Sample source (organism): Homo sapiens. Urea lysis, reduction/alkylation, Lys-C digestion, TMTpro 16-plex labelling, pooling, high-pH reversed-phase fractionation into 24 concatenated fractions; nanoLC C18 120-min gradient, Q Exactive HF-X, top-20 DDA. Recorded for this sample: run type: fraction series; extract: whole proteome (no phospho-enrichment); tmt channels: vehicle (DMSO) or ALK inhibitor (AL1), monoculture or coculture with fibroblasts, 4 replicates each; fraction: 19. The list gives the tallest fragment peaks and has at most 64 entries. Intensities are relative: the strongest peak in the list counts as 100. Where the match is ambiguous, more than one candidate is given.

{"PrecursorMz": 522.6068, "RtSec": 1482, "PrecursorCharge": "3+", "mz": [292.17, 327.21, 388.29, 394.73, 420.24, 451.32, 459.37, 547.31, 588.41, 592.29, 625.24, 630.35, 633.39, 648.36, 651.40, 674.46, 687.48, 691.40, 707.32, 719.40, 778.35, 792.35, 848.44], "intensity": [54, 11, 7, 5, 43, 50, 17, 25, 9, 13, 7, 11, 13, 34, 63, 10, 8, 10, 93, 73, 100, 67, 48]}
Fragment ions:
- 451.32: y1 +K(tmtpro)
- 651.40: y3 +EA
- 394.73: y4 2+ +H
- 420.24: b1 +(tmtpro)-D
- 592.29: b3 +GD
- 707.32: b4 +D
- 778.35: b5 +A
- 633.39: y3-H2O
Best candidate: (tmtpro)-DGDDAHEAK(tmtpro) - 0.99
Matched intensity: 49%; Organism: Homo sapiens; Measured neutral mass: 1564.799 Da; Order not fixed by the main ion series: G2-D3, E7-A8